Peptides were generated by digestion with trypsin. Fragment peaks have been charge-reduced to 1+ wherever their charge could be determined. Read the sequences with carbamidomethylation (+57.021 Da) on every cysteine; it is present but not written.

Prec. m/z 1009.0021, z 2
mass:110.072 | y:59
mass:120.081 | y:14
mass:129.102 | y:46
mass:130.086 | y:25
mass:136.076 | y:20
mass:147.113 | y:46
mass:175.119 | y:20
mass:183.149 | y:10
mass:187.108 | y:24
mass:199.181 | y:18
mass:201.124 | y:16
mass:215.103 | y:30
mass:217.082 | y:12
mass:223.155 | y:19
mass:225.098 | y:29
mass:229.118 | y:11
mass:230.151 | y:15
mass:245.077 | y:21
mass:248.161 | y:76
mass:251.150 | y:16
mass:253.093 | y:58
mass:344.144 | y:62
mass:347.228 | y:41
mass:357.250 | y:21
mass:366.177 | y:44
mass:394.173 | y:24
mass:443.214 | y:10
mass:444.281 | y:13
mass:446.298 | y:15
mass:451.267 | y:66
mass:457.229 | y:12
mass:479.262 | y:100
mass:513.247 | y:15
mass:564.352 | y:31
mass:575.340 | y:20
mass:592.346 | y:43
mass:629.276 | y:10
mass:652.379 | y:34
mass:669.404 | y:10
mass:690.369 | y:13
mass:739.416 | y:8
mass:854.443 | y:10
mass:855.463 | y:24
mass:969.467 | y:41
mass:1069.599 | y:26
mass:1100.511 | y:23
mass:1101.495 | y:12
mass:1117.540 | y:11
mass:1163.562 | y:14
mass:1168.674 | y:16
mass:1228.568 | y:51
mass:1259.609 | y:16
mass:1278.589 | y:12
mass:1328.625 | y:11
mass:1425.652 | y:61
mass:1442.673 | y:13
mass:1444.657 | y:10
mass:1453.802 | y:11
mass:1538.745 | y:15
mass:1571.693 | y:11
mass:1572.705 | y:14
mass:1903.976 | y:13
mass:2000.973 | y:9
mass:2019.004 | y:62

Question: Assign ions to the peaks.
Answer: 147.11 (y1) | 248.16 (y2) | 347.23 (y3) | 446.30 (y4) | 575.34 (y5) | 690.37 (y6) | 1163.56 (y10) | 1278.59 (y11) | 1425.65 (y12) | 1538.75 (y13) | 479.26 (b4) | 592.35 (b5) | 739.42 (b6) | 854.44 (b7) | 969.47 (b8) | 1100.51 (b9) | 1228.57 (b10) | 1442.67 (b12) | 1571.69 (b13) | 129.10 (y1-H2O) | 130.09 (y1-NH3) | 230.15 (y2-H2O) | 199.18 (a2) | 451.27 (a4) | 564.35 (a5) | 187.11 (int VD-CO) | 201.12 (int VT) | 215.10 (int VD) | 217.08 (int DE-CO) | 223.16 (int HI-CO) | 225.10 (int DH-CO) | 229.12 (int ID) | 245.08 (int DE) | 251.15 (int HI) | 253.09 (int DH) | 344.14 (int VDE) | 366.18 (int IDH) | 443.21 (int VDEV) | 513.25 (int DHIF) | 110.07 (H immonium) | 120.08 (F immonium) | 1572.71 (b13 isotope)

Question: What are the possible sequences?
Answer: IIDHIFDDMQVDEVVTK
Confidence: very high

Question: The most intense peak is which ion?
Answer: m/z 479.262: b4, the first 4 residues (IIDH), charge 1+.

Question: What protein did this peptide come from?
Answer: Dolichyl-diphosphooligosaccharide--protein glycosyltransferase subunit 1 (LOC118271897, A0A9R0D869, Spodoptera frugiperda), residues 376 to 392 (not unique: other genes encoding it, 1).